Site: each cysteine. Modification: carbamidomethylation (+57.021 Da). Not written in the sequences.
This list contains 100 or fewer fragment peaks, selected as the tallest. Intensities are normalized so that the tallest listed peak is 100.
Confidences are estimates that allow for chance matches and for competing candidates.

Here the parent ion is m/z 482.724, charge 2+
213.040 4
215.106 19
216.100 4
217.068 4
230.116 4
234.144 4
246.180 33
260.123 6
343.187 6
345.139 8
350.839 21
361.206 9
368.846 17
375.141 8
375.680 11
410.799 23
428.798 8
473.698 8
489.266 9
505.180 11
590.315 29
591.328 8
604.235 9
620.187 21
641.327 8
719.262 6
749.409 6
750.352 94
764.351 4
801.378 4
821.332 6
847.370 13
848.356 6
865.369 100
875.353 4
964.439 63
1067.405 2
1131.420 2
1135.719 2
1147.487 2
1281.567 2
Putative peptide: VDCTQDVK
Posterior probability: 99%
Theoretical neutral mass: 963.4331 Da | Cleavages seen: 6 of 7 | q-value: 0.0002 | Neutral mass: 963.433 Da
Interpreted peaks: 246.180 -> y2; 361.206 -> y3; 489.266 -> y4; 590.315 -> y5; 750.352 -> y6; 375.680 -> y6^2; 865.369 -> y7; 215.106 -> b2; 604.235 -> b5; 719.262 -> b6; 847.370 -> y7-18; 848.356 -> y7-17; 964.439 -> parent; 345.139 -> TQD internal

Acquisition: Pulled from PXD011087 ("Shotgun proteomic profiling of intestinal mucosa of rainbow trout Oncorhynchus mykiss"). Sample organism: Oncorhynchus mykiss. Recorded for this sample: material: posterior intestinal mucosa; treatment: mock exposure (sterile tryptic soya broth); time: 3 days post exposure; extract: FASP tryptic digest. Cleavage enzyme: trypsin. Instrument | TripleTOF 5600.